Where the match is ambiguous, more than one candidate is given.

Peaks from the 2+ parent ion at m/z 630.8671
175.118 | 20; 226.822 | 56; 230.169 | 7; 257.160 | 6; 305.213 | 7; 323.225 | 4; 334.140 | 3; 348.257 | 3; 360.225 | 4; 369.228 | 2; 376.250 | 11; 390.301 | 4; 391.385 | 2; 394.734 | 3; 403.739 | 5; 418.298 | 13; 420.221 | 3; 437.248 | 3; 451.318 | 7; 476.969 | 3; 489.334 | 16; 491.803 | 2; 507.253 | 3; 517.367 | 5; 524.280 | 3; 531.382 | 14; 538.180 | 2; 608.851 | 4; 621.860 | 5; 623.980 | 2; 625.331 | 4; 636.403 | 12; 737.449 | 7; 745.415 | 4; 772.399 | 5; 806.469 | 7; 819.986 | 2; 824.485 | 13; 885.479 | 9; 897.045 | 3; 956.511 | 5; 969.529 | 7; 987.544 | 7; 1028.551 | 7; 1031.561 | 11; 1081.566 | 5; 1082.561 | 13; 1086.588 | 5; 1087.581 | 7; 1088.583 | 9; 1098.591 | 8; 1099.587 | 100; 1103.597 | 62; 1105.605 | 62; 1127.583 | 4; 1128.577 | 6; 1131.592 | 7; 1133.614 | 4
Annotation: 175.118 is y1; 437.248 is y3; 524.280 is y4; 625.331 is y5; 772.399 is y6; 885.479 is y7; 376.250 is b1; 489.334 is b2; 636.403 is b3; 737.449 is b4; 824.485 is b5; 987.544 is b6; 257.160 is y2-NH3; 420.221 is y3-NH3; 507.253 is y4-NH3; 806.469 is b5-H2O; 969.529 is b6-H2O; 348.257 is a1; 621.860 is parent-H2O(2+); 305.213 is cleaved tag
Proposed peptide: (tmtpro)-ALFTSYVR (99%)
Chemical formula: C53[13C]7H94N12[15N]2O15
Theoretical neutral mass: 1259.7199 Da
Share of listed intensity explained: 25%
Bond coverage: 7 of 7
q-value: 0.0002
Taxon: Bdellovibrio bacteriovorus
Observed mass: 1259.720 Da

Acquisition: The sample derives from Bdellovibrio bacteriovorus HD100. Sample details: strain: HD100 and K-12 MG1655; material: cell pellet; genotype: wild type; medium: Ca/HEPES buffer. Proteolysis was carried out with trypsin. Spectrometer: Orbitrap Fusion Lumos.